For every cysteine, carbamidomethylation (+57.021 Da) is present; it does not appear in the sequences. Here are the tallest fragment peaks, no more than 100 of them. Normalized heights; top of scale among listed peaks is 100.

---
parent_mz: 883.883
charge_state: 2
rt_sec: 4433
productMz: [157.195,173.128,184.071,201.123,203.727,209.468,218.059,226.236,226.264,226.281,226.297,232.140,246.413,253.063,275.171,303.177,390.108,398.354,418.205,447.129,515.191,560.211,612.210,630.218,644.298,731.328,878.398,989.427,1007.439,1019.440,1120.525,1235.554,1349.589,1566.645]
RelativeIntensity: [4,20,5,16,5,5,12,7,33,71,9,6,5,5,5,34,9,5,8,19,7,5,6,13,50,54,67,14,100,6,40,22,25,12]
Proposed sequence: SLGCNDIEFSPEDAGR
Match probability: 99%
PTMs: only the fixed ones
Monoisotopic mass: 1765.7577 Da
Intensity explained: 72%
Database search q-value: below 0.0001
Protein's organism: Chlamydomonas reinhardtii
Neutral mass: 1765.751 Da
Residues whose order the peaks leave open: S1-L2, G3-N5, P11-E12, G15-R16
Fragment assignments: 173.13 a2, 201.12 b2, 218.06 internal-GC, 232.14 y2, 303.18 y3, 390.11 internal-CND, 418.21 y4, 447.13 internal-GCND, 515.19 b5-NH3, 630.22 b6-NH3, 644.30 y6, 731.33 y7, 878.40 y8, 989.43 y9-H2O, 1007.44 y9, 1120.53 y10, 1235.55 y11, 1566.65 y14

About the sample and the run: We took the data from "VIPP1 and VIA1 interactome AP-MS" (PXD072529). The study's record names Synechocystis sp. PCC 6803 and Chlamydomonas reinhardtii. Recorded for this sample: extract: co-immunoprecipitation eluate, in-gel trypsin digest. Proteins were digested with trypsin. Fragmentation was carried out by HCD.